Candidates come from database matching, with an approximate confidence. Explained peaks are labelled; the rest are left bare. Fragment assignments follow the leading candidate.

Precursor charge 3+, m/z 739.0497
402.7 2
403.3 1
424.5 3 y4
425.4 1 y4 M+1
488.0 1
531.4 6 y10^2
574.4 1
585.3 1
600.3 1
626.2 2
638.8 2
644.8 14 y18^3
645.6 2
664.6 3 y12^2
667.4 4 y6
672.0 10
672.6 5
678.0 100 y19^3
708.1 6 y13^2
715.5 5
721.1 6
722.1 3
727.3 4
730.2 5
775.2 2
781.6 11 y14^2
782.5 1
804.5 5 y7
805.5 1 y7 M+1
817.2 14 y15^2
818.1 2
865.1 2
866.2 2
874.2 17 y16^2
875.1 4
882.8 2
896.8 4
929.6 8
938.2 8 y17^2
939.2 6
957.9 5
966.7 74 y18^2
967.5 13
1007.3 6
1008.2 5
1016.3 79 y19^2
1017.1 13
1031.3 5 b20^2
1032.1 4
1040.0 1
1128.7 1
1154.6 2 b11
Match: AIVGQNAFSHESGIHQDGVLK[Label:13C(6)15N(2)], probability 99%
Modified residues: a heavy SILAC label on K21
Calculated mass: 2214.1273 Da
Protein match: 2-isopropylmalate synthase (leuA, A6QIQ3)
Position in protein: 286-306
Protein's organism: Staphylococcus aureus
Stretches of unproven order: A1-I2, H10-E11, S12-I14, Q16-D17, G18-L20

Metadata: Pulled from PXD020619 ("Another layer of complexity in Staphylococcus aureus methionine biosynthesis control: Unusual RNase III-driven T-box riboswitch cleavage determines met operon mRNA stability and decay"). The sample was sourced from Staphylococcus aureus subsp. aureus str. Newman. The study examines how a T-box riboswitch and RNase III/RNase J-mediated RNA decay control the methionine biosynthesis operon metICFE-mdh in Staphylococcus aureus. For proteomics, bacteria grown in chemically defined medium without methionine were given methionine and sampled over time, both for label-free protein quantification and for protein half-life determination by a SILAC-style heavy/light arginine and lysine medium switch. Conditions of this sample: strain: Newman; material: cells; medium: chemically defined medium without methionine; treatment: methionine addition after methionine deprivation; dose: 10 mM methionine. Proteins were digested with trypsin. Fragment masses are of low resolution, good to about 0.5 m/z.